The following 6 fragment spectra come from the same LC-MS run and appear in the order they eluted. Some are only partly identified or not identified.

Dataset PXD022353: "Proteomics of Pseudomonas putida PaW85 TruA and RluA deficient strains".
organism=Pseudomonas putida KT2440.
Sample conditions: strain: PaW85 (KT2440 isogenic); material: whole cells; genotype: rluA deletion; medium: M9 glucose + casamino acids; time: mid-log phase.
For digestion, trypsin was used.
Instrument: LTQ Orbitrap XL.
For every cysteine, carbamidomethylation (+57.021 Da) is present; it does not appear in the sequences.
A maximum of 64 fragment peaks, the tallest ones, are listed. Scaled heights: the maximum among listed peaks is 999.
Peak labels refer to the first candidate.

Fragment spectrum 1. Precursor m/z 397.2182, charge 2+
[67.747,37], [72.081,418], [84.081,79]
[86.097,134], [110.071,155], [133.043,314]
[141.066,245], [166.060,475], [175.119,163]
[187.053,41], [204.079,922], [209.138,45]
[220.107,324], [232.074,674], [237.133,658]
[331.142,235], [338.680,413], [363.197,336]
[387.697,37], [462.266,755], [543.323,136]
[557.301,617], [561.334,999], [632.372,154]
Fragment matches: none made
Interpretation: unassigned
Several fragments fit a peptide of similar m/z: CAVVTSR, charge 2, m/z 396.70; its peaks: y1 175.119, b2 232.074, b3 331.142, y3 363.197, y4 462.266, y5 561.334, y6 632.372

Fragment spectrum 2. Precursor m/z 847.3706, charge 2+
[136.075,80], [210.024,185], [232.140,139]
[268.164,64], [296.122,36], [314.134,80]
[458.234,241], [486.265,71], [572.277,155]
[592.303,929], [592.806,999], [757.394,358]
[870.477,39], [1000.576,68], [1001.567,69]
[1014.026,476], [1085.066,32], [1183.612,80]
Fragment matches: none made
Interpretation: no confident match

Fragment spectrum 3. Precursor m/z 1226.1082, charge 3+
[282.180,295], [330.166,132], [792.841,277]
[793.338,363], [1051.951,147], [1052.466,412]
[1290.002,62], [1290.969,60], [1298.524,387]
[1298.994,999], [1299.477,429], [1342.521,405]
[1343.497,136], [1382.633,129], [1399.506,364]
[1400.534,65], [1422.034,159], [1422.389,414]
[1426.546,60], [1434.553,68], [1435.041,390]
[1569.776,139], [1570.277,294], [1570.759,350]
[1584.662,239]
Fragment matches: none made
Interpretation: unassigned

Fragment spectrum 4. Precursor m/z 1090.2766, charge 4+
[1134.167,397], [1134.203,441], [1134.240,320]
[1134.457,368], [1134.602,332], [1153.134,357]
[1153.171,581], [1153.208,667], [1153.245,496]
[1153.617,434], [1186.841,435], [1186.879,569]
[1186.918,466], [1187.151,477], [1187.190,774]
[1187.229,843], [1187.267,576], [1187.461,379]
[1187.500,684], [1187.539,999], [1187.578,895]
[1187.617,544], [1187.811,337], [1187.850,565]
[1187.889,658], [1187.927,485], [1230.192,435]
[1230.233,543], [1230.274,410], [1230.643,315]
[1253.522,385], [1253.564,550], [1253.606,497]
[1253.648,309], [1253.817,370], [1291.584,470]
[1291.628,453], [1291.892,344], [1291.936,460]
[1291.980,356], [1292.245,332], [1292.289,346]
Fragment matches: none made
Interpretation: not identified

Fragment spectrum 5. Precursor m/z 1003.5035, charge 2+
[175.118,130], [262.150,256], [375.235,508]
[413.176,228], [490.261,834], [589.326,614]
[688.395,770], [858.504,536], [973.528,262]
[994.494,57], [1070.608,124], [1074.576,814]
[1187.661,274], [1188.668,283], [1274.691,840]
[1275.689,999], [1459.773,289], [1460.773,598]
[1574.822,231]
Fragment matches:
y1 +R 175.118
y2 +S 262.150
y3 +L 375.235
y9 1074.576
y10 +L 1187.661
parent-H2O 2+ 994.494
y10 isotope 1188.668
Interpretation: THHEQWLLQTVEELSR
Confidence: 0.85
Next best: n/a
Modified residues: none | Theoretical neutral mass: 2005.0017 Da | Organism: Pseudomonas putida

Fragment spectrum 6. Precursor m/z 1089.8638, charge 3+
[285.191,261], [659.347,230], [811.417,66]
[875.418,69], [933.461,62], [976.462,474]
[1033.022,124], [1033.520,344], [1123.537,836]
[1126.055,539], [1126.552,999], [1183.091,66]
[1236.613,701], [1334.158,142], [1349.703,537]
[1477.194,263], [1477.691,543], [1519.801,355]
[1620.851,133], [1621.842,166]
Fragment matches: none made
Interpretation: no peptide assigned